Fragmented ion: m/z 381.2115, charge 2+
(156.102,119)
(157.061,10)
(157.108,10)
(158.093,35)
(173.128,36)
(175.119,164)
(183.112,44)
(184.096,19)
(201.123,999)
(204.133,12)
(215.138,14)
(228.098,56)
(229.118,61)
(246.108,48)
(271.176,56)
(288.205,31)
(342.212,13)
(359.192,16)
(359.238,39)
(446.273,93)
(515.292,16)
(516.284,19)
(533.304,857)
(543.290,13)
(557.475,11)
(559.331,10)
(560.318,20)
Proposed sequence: DISSALR (0.99)
Mods: none
Elemental formula: C31H56N10O12
Precursor mass error: +0.7 ppm
Matched intensity: 88%
Protein: Ribonuclease inhibitor (RNH1, P13489)
Order not shown by the fragments: D1-I2
Matched peaks: 201.123 (a2) | 533.304 (y5) | 175.119 (y1) | 446.273 (y4) | 229.118 (b2) | 228.098 (internal SSA-H2O) | 271.176 (y2-NH3) | 246.108 (internal SSA) | 359.238 (y3) | 158.093 (y1-NH3) | 288.205 (y2) | 515.292 (y5-H2O) | 359.192 (internal ISSA) | 342.212 (y3-NH3) | 157.108 (y1-H2O)

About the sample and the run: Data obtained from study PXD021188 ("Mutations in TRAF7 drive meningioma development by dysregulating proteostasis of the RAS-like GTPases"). Biological source: Homo sapiens. The study asks how loss of the E3 ubiquitin ligase TRAF7, mutated in meningioma, rewires the proteome of primary meningeal cells. These shotgun proteome runs likely compare TRAF7 knockdown (shTRAF7) with GFP control knockdown (shGFP), in triplicate. Sample details: material: primary meningeal cells; extract: tryptic digest, total proteome. Enzyme used for proteolysis: trypsin. The measurements were made on Q Exactive HF.